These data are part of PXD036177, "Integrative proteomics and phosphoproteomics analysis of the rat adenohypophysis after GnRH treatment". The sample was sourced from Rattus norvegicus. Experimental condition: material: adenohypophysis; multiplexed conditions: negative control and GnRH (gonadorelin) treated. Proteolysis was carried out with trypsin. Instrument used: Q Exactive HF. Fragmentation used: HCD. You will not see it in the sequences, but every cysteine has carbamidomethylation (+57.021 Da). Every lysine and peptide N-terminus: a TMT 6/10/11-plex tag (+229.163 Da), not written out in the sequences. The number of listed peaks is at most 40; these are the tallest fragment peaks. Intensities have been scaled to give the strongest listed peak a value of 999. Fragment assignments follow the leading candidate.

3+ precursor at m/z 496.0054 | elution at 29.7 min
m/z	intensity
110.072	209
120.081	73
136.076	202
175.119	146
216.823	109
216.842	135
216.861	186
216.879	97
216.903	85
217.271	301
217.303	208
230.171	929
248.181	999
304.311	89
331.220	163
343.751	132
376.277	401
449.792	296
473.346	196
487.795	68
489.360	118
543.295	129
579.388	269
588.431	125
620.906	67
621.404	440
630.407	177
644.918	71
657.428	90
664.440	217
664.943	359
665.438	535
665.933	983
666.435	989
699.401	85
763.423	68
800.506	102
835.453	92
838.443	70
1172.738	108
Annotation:
230.171 → whole tag
376.277 → y1
449.792 → b4^2+
579.388 → y6^2+
343.751 → b2^2+
588.431 → y3
489.360 → y2
800.506 → y5
Proposed sequence: VKPDVIK, 90%
Mods: only the fixed ones | Elemental formula: C61[13C]12H127N12[15N]3O16 | Calculated mass: 1484.9899 Da | Mass error: +3.0 ppm | Cleavages seen: 5 of 6 | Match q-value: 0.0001 | Protein: RRP15-like protein (Rrp15, Q5M947) | Protein positions: 148-154 | Organism: Rattus norvegicus | Stretches of unproven order: P3-D4